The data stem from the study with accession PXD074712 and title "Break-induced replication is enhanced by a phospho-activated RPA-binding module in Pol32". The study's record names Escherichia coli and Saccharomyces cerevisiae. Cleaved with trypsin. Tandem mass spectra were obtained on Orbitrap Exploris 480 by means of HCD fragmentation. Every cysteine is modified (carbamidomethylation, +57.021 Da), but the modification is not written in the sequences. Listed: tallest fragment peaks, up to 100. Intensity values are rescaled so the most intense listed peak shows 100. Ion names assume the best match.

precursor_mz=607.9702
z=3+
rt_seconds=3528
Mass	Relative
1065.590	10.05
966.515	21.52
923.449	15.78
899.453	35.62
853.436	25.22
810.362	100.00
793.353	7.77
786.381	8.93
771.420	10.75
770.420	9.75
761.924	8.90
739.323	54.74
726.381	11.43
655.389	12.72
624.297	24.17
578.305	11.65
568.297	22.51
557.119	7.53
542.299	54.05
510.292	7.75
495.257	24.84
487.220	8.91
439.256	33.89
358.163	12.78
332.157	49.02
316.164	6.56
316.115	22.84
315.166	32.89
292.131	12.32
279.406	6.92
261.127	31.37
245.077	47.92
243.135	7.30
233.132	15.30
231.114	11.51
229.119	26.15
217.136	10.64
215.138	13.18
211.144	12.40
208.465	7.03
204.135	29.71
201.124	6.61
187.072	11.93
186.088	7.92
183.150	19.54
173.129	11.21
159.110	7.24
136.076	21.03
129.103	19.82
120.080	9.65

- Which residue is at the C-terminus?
  Lysine (K).

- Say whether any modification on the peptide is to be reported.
  Yes, modified as follows: oxidation on M1.

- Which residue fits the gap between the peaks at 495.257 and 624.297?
  Subtraction gives 129.040, which matches the residue mass of glutamate (E) (129.043).

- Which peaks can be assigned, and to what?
  y2 +GK at 204.135 | y4 +YQ at 495.257 | y5 +E at 624.297 | y6 +D at 739.323 | y7 +A at 810.362 | y8 +I at 923.449 | b2 +M[+15.9949]I at 261.127 | b5 +API at 542.299 | b6 +L at 655.389 | b7 +D at 770.420 | b8 +E at 899.453 | y1-H2O at 129.103 | y3-NH3 at 315.166 | a2 at 233.132 | internal-PI-CO at 183.150 | internal-QG at 186.088 | internal-AD at 187.072 | internal-LD-CO at 201.124 | internal-PI at 211.144 | internal-EI-CO at 215.138 | internal-LD at 229.119 | internal-EI at 243.135 | internal-DE at 245.077 | internal-YQ at 292.131 | internal-ADE at 316.115 | internal-LDE at 358.163 | internal-PILD at 439.256 | internal-PILDE at 568.297 | Imm-Y at 136.076

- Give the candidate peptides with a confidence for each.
  M[+15.9949]IAPILDEIADEYQGK (prob. 99%)

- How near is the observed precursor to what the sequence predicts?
  The error is +1.2 ppm, given a calculated m/z of 607.9695.